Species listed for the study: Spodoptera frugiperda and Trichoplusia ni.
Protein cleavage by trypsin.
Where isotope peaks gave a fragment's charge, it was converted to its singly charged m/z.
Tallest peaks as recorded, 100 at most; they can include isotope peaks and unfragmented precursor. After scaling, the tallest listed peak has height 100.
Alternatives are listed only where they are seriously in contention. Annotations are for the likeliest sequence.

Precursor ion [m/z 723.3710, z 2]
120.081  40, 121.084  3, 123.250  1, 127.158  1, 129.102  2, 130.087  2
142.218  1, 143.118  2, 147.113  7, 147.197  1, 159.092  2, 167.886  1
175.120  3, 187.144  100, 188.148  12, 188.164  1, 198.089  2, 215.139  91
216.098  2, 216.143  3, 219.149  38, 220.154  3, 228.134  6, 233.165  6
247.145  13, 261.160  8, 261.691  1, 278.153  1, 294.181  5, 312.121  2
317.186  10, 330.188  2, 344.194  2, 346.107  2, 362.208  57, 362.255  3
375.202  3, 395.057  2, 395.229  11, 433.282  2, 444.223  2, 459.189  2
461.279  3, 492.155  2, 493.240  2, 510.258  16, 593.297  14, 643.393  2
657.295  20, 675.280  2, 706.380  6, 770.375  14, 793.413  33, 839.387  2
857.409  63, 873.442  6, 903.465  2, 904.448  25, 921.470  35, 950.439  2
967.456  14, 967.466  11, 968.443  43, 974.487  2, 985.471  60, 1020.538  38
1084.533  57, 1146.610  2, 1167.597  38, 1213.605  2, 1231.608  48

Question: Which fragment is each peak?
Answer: Imm-F at 120.081, Imm-F iso1 at 121.084, y1-H2O at 129.102, y1-NH3 at 130.087, y1 at 147.113, a2 at 187.144, a2 iso1 at 188.148, int(QS-H2O) at 198.089, b2 at 215.139, int(QS) at 216.098, b2 iso1 at 216.143, int(FV-CO) at 219.149, int(FV-CO) iso1 at 220.154, int(VQ) at 228.134, int(LF-CO) at 233.165, int(FV) at 247.145, int(LF) at 261.160, y2 at 294.181, b3-H2O at 344.194, b3 at 362.208, int(FVQ) at 375.202, y3 at 395.229, a4 at 433.282, b4 at 461.279, y8²⁺ at 493.240, y4 at 510.258, y5-CH4SO at 593.297, y5 at 657.295, y6-CH4SO at 706.380, y6 at 770.375, y7-CH4SO at 793.413, y7-H2O at 839.387, y7 at 857.409, y8-CH4SO at 921.470, y8-H2O at 967.456, y8-NH3 at 968.443, y8 at 985.471, y9-CH4SO at 1020.538, y9 at 1084.533, y10-H2O at 1213.605, y10 at 1231.608

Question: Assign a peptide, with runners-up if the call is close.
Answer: TLFVQSIM(+15.99)DTFK
ID confidence: 0.99
Alternative assignments: n/a

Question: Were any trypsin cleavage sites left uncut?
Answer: No site was missed.

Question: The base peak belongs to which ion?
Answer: Identity of m/z 187.144: a2 - the first 2 residues (TL), charge 1+, minus CO.

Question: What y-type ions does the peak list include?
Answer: y1, y2, y3, y4, y5, y6, y7, y8, y9 and y10.

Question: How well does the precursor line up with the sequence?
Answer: The error is +0.2 ppm relative to the theoretical m/z of 723.3709.